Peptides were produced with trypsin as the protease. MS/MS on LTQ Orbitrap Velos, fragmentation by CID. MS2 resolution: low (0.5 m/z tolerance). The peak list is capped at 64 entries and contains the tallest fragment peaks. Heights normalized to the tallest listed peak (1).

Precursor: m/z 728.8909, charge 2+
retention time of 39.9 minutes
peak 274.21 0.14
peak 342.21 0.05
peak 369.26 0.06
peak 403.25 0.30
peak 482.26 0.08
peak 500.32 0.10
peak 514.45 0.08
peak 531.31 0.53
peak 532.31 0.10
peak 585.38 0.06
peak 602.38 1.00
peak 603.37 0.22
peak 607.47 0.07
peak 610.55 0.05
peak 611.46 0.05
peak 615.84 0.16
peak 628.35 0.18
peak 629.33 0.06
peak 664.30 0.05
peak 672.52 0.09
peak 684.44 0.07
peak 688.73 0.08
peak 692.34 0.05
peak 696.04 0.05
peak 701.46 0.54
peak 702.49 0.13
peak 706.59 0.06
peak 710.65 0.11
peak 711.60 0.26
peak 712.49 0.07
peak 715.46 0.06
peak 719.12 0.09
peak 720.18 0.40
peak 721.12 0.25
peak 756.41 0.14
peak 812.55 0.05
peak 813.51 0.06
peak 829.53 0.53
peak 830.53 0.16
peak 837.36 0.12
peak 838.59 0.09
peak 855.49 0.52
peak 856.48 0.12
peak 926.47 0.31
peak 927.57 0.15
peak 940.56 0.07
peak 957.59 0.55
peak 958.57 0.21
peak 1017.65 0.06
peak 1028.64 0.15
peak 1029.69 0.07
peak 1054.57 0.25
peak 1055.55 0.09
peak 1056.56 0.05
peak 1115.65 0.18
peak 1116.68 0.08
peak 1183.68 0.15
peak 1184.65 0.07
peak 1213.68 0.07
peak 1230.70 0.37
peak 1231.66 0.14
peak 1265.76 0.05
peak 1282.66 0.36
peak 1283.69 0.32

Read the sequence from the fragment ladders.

The 2+ precursor at m/z 728.8909 corresponds to a neutral mass of 1455.767 Da.

y ladder, starting at 19.018 for water plus a proton, read from the C-terminus:
y2 274.21: +255.19 = a gap (could be R + V, in either order)
y3 403.25: +129.04 = E
y4 531.31: +128.06 = K/Q
y5 602.38: +71.07 = A
y6 701.46: +99.08 = V
y7 829.53: +128.07 = K/Q
y8 957.59: +128.06 = K/Q
y9 1028.64: +71.05 = A
y10 1115.65: +87.01 = S
y11 1230.70: +115.05 = D
Delta mass, final y ion to intact peptide (MH+): 226.07 = a gap (could be E + P, or L/I + L/I, in either order)

b ions: N-terminus first, starting mass one proton (1.007):
b 342.21: +341.20 = a gap (residues unknown)
b 500.32: +158.11 = a gap (could be A + S, or G + T, in either order)
b 628.35: +128.03 = K/Q
b 756.41: +128.06 = K/Q
b 855.49: +99.08 = V
b 926.47: +70.98 = A
b 1054.57: +128.10 = K/Q
b 1183.68: +129.11 = E
b 1282.66: +98.98 = V
Last b ion to MH+ minus water: 156.10 = R

These singly charged ions give only part of the sequence: {226.07}DSA(K/Q)(K/Q)VA(K/Q)EVR.

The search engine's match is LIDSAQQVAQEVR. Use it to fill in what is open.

The gap of 226.07 is LI, calculated 226.168.
Calculated mass 1455.768 Da; observed 1455.767 Da.

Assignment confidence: 99%
Fragment assignments:
- y2, 274.21
- b3, 342.21
- y3, 403.25
- b5-H2O, 482.26
- b5, 500.32
- y4, 531.31
- y4 M+1, 532.31
- y5-NH3, 585.38
- y5, 602.38
- y5 M+1, 603.37
- b6-NH3, 611.46
- y11²⁺, 615.84
- b6, 628.35
- b6 M+1, 629.33
- y12²⁺, 672.52
- y6-NH3, 684.44
- y6, 701.46
- y6 M+1, 702.49
- precursor-H2O²⁺, 720.18
- b7, 756.41
- y7-NH3, 812.55
- y7, 829.53
- y7 M+1, 830.53
- b8, 855.49
- b8 M+1, 856.48
- b9, 926.47
- b9 M+1, 927.57
- y8-NH3, 940.56
- y8, 957.59
- y8 M+1, 958.57
- y9, 1028.64
- y9 M+1, 1029.69
- b10, 1054.57
- b10 M+1, 1055.55
- y10, 1115.65
- y10 M+1, 1116.68
- b11, 1183.68
- b11 M+1, 1184.65
- y11-NH3, 1213.68
- y11, 1230.70
- y11 M+1, 1231.66
- b12-NH3, 1265.76
- b12, 1282.66
- b12 M+1, 1283.69